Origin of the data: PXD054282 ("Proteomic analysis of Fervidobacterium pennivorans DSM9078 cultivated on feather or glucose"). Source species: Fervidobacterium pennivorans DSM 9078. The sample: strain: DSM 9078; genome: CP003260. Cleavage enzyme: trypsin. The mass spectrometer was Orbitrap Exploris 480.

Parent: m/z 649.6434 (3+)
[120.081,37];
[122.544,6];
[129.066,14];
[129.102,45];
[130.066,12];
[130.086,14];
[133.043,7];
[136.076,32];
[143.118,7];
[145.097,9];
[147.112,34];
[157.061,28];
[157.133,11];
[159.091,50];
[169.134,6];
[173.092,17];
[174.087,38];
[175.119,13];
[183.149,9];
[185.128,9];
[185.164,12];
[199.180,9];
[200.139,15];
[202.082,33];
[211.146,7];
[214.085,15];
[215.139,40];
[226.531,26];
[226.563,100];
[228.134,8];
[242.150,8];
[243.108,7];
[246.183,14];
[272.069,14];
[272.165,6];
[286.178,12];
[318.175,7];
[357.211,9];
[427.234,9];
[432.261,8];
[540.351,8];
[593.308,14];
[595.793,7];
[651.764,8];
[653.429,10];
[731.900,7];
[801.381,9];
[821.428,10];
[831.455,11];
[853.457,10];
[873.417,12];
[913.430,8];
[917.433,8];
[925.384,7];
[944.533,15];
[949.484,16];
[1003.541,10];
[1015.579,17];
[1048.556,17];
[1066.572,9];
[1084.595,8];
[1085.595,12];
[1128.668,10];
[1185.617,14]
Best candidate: NSGSETWHVQFNQWVK - 99%
Monoisotopic mass: 1945.9071 Da
Cleavages seen: 9 of 15
Source protein: Beta-glucanase/beta-glucan synthetase (Ferpe_0450, H9UAP7)
Position in protein: 284-299
Protein's organism: Fervidobacterium pennivorans
Neutral mass: 1945.908 Da
Specificity: one end was not made by the enzyme
Annotated peaks:
[120.081,37] [F immonium];
[122.544,6] [n/a];
[129.066,14] [n/a];
[129.102,45] [y1-H2O];
[130.066,12] [n/a];
[130.086,14] [y1-NH3];
[133.043,7] [n/a];
[136.076,32] [n/a];
[143.118,7] [n/a];
[145.097,9] [n/a];
[147.112,34] [y1];
[157.061,28] [n/a];
[157.133,11] [n/a];
[159.091,50] [W immonium];
[169.134,6] [n/a];
[173.092,17] [n/a];
[174.087,38] [a2];
[175.119,13] [n/a];
[183.149,9] [n/a];
[185.128,9] [n/a];
[185.164,12] [n/a];
[199.180,9] [n/a];
[200.139,15] [n/a];
[202.082,33] [b2];
[211.146,7] [n/a];
[214.085,15] [n/a];
[215.139,40] [n/a];
[226.531,26] [n/a];
[226.563,100] [n/a];
[228.134,8] [n/a];
[242.150,8] [n/a];
[243.108,7] [n/a];
[246.183,14] [y2];
[272.069,14] [n/a];
[272.165,6] [n/a];
[286.178,12] [n/a];
[318.175,7] [n/a];
[357.211,9] [n/a];
[427.234,9] [n/a];
[432.261,8] [y3];
[540.351,8] [n/a];
[593.308,14] [y9²⁺];
[595.793,7] [n/a];
[651.764,8] [n/a];
[653.429,10] [n/a];
[731.900,7] [n/a];
[801.381,9] [y12²⁺];
[821.428,10] [y6];
[831.455,11] [n/a];
[853.457,10] [n/a];
[873.417,12] [y14²⁺];
[913.430,8] [n/a];
[917.433,8] [n/a];
[925.384,7] [n/a];
[944.533,15] [n/a];
[949.484,16] [y7];
[1003.541,10] [n/a];
[1015.579,17] [n/a];
[1048.556,17] [y8];
[1066.572,9] [n/a];
[1084.595,8] [n/a];
[1085.595,12] [n/a];
[1128.668,10] [n/a];
[1185.617,14] [y9]